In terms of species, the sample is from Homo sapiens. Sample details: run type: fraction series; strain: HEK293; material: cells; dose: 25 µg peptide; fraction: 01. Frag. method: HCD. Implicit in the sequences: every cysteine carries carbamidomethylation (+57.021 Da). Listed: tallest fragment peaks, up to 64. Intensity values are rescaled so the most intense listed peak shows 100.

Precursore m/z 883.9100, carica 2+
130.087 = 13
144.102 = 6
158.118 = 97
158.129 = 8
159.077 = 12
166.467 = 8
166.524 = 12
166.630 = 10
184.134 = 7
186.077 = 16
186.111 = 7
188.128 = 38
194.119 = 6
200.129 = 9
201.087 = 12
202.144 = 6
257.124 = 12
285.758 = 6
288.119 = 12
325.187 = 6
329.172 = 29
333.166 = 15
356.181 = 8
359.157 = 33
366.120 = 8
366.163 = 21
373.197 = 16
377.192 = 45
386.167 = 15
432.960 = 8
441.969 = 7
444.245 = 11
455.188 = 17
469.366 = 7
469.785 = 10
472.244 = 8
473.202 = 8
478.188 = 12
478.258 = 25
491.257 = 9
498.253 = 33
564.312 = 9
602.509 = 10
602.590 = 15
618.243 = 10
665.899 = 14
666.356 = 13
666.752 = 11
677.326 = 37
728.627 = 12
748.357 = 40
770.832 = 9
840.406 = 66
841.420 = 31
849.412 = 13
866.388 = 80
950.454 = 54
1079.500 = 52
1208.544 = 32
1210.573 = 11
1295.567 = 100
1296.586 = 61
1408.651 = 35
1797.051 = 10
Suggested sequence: TGEALSEETTAGEQSTR
Est. probability: 99%
Other candidates: none
Monoisotopic mass: 1765.7966 Da; Bond coverage: 11 of 16; Protein: Guanine nucleotide-binding protein-like 3 (GNL3, Q9BVP2); Location: 512-528; Observed mass: 1765.805 Da; Order not fixed by the main ion series: T1-G2, G12-E13, Q14-R17
Matched peaks: 159.077 [b2]; 288.119 [b3]; 359.157 [b4]; 386.167 [internal-AGEQ]; 444.245 [a5]; 472.244 [b5]; 491.257 [y4]; 677.326 [y6]; 748.357 [y7]; 849.412 [y8]; 950.454 [y9]; 1079.500 [y10]; 1208.544 [y11]; 1295.567 [y12]; 1408.651 [y13]